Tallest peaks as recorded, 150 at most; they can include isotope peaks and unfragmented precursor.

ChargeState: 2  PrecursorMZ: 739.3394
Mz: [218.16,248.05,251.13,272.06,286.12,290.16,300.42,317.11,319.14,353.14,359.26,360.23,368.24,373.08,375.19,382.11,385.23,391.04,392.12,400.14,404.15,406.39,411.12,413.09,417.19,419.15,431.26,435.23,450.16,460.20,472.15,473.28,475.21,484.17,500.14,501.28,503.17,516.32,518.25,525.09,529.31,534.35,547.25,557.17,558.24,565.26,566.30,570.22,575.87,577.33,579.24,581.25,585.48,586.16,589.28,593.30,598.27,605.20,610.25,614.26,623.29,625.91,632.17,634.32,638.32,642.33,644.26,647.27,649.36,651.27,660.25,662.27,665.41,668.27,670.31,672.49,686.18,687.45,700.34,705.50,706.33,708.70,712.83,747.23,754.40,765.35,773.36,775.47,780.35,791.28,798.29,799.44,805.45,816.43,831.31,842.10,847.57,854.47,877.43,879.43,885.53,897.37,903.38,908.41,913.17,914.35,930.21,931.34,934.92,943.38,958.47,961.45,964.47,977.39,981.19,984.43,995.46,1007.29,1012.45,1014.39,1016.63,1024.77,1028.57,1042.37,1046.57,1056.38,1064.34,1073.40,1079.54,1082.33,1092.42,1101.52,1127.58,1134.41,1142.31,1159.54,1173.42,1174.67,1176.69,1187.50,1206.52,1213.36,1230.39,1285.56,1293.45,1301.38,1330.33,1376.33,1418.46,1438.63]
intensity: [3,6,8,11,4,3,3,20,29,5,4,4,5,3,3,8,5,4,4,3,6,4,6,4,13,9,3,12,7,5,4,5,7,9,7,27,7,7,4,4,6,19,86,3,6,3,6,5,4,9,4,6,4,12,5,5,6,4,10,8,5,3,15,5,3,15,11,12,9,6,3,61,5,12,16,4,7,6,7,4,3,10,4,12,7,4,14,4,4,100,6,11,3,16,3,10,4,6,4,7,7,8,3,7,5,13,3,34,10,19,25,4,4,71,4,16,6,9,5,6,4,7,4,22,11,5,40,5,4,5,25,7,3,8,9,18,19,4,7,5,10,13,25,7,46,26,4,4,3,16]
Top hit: AISNDWEDPMATK
Estimated confidence: high
Mods: none
Elemental formula: C63H96N16O23S
Monoisotopic mass: 1476.6555 Da
Error: +5.9 ppm
Matched intensity: 43%
Neutral mass: 1476.664 Da
Assigned peaks: {"248.05": "y2", "319.14": "y3", "450.16": "y4", "547.25": "y5", "662.27": "y6", "791.28": "y7", "977.39": "y8", "1092.42": "y9", "1206.52": "y10", "1293.45": "y11", "647.27": "y11^2+", "272.06": "b3", "501.28": "b5", "816.43": "b7", "931.34": "b8", "1159.54": "b10", "1230.39": "b11", "644.26": "y6-H2O", "368.24": "b4-H2O", "484.17": "b5-NH3", "670.31": "b6-NH3", "798.29": "b7-H2O", "914.35": "b8-NH3", "1142.31": "b10-NH3", "1213.36": "b11-NH3", "473.28": "a5", "903.38": "a8"}

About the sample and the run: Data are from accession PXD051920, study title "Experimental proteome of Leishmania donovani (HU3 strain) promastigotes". The sample was obtained from Leishmania donovani. Sample details: strain: HU3; material: promastigote cells; time: mid-logarithmic growth phase; medium: RPMI with 10% fetal bovine serum and hemin. The proteins underwent trypsin digestion. The instrument used was LTQ Orbitrap Velos. Fragments were measured at unit resolution, so match them within 0.5 m/z.